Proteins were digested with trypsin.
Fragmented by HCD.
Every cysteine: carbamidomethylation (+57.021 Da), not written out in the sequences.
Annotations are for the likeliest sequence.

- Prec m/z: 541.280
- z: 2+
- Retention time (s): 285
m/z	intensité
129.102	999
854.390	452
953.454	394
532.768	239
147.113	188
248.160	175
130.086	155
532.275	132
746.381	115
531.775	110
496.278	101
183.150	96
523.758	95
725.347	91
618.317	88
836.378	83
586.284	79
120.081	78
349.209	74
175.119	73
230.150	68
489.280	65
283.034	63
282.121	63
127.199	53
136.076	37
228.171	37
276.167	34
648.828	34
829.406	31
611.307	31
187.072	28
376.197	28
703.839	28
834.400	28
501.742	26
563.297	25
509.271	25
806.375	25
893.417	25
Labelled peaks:
mz,ion
147.113,y1
248.160,y2
349.209,y3
496.278,y4
611.307,y5
725.347,y6
854.390,y7
953.454,y8
228.171,b2
586.284,b5
834.400,b7
129.102,y1-H2O
130.086,y1-NH3
230.150,y2-H2O
836.378,y7-H2O
532.275,prec-H2O²⁺
532.768,prec-NH3²⁺
120.081,imm F
Possible sequences: {"KVENDFTTK": "secure"}
Modifications: none; Elemental formula: C47H76N12O17; Share of listed intensity explained: 74%; Bonds covered: 8 of 8; Termini: one end was not made by the enzyme; Residues whose order the peaks leave open: none